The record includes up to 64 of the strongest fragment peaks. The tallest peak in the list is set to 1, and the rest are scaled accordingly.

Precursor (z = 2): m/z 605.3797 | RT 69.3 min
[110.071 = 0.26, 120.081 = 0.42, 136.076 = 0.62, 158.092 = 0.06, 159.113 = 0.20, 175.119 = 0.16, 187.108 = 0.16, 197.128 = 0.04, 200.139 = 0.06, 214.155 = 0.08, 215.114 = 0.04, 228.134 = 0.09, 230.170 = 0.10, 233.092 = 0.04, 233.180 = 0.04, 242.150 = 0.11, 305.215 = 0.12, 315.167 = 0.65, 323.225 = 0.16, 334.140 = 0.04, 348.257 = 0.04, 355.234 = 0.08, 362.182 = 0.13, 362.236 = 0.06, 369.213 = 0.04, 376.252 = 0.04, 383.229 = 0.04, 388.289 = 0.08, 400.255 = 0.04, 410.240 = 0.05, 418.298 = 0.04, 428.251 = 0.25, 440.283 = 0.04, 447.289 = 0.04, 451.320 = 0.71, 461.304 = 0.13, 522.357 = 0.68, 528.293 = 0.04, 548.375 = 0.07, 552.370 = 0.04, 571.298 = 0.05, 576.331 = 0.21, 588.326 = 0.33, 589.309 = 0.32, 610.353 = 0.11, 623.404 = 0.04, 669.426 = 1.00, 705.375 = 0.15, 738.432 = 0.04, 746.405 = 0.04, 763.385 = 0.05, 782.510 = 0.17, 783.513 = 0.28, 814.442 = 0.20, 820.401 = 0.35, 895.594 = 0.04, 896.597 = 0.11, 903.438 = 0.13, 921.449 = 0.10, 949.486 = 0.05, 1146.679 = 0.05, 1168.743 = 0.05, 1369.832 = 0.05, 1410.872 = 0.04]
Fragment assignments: 451.320 is y1, 522.357 is y2, 669.426 is y3, 782.510 is y4, 895.594 is y5, 187.108 is b2, 315.167 is b3, 428.251 is b4, 410.240 is b4-H2O, 159.113 is a2, 400.255 is a4, 200.139 is int. VQ-CO, 214.155 is int. QL-CO, 228.134 is int. VQ, 242.150 is int. QL, 355.234 is int. QLL, 120.081 is F immonium, 305.215 is tag ion
Best match: SVQLLFAK(tmtpro) [confident]
PTMs: a TMTpro tag on K8; Elemental formula: C51[13C]7H97N11[15N]2O14; Calculated monoisotopic mass: 1208.7453 Da; Precursor error: -0.4 ppm; Explained intensity: 49%; Bond coverage: 6 of 7; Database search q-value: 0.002; From protein: Vacuolar protein sorting 13 homolog C (Vps13c, A0A8I5ZMR7); Position in protein: 731-738; Observed mass: 1208.745 Da

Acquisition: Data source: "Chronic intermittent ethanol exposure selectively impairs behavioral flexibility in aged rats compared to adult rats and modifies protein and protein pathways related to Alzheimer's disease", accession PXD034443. Derived from Rattus norvegicus. The protein sample was treated with trypsin for digestion. Data were collected on Q Exactive HF.